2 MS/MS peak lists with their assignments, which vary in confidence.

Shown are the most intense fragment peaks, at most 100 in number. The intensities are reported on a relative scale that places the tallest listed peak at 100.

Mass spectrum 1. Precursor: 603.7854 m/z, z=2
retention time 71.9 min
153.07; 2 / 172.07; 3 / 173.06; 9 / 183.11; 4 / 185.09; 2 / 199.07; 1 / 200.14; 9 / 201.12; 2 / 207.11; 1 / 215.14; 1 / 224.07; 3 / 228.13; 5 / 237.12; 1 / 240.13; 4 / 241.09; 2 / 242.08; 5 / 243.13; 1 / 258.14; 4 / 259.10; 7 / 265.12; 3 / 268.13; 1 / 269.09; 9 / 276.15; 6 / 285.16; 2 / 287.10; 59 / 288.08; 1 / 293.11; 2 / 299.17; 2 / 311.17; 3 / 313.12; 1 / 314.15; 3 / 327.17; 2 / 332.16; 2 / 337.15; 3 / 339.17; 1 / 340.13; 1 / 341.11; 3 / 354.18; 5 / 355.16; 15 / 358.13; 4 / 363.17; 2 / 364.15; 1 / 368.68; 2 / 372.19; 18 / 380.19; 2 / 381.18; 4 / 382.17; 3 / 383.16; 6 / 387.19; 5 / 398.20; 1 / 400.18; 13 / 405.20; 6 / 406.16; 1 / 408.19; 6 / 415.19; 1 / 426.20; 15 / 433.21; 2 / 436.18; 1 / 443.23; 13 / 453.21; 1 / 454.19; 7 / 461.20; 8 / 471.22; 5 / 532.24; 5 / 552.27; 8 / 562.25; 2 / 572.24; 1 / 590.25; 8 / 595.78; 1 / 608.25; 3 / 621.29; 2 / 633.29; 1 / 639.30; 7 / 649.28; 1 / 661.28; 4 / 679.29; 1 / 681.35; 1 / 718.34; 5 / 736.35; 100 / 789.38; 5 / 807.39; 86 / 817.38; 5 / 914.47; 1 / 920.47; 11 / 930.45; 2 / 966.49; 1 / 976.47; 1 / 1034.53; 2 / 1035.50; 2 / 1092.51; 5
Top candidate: N[Deamidated]GNIAPSFEEK (65%) / NGN[Deamidated]IAPSFEEK (30%)
Source protein: Sulfide-quinone reductase (sqr, O67931)
Peak labels for the leading candidate: GN internal = 172.07 | b2 = 173.06 | PS internal = 185.09 | NI-CO internal = 200.14 | NI internal = 228.13 | y2-H2O = 258.14 | a3 = 259.10 | b3-H2O = 269.09 | y2 = 276.15 | GNI internal = 285.16 | b3 = 287.10 | NIA internal = 299.17 | PSF-H2O internal = 314.15 | PSF internal = 332.16 | y6^2 = 368.68 | a4 = 372.19 | b4-H2O = 382.17 | b4-NH3 = 383.16 | y3-H2O = 387.19 | b4 = 400.18 | y3 = 405.20 | FEE internal = 406.16 | a5 = 443.23 | b5-H2O = 453.21 | b5-NH3 = 454.19 | PSFE internal = 461.20 | b5 = 471.22 | y4 = 552.27 | PSFEE internal = 590.25 | y5-H2O = 621.29 | y5 = 639.30 | y6-H2O = 718.34 | y6 = 736.35 | y7-H2O = 789.38 | y7 = 807.39 | y8 = 920.47

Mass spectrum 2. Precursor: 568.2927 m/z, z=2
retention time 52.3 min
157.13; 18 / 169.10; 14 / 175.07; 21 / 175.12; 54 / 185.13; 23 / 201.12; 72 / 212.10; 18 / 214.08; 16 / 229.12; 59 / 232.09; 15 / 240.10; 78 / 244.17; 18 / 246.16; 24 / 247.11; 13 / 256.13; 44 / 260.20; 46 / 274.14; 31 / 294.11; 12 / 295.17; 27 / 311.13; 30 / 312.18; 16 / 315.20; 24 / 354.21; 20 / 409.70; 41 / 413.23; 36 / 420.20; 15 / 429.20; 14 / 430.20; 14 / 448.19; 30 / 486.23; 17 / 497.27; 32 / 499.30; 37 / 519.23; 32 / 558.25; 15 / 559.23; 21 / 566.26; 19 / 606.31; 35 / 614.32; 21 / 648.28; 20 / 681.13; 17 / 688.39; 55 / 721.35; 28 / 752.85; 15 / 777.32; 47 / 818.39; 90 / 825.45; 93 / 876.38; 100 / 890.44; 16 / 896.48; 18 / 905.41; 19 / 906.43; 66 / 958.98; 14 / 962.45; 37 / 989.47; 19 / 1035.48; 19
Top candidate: [Formyl]-NPAHAEEVIK (65%)
Peak labels: a2 = 212.10 | b2 = 240.10 | y2 = 260.20 | b3-NH3 = 294.11 | b3 = 311.13 | y7^2 = 413.23 | a4 = 420.20 | AEEV internal = 429.20 | b4 = 448.19 | b9-H2O^2 = 486.23 | y9^2 = 497.27 | b5 = 519.23 | b6 = 648.28 | y6 = 688.39 | b7 = 777.32 | y7 = 825.45 | b8 = 876.38 | y8 = 896.48 | b9 = 989.47

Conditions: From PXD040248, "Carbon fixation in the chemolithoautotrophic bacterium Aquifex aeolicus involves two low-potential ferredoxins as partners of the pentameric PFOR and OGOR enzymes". The sample material stems from Aquifex aeolicus. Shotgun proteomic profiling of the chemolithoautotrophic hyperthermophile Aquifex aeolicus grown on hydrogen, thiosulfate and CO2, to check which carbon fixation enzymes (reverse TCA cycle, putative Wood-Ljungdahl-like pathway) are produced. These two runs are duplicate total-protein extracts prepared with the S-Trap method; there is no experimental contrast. Experimental condition: strain: VF5; material: cells; medium: SME mineral medium with thiosulfate under H2/CO2; time: late exponential phase; extract: total protein extract (5% SDS), S-Trap digestion. Cleaved with trypsin. Setup: Q Exactive, HCD.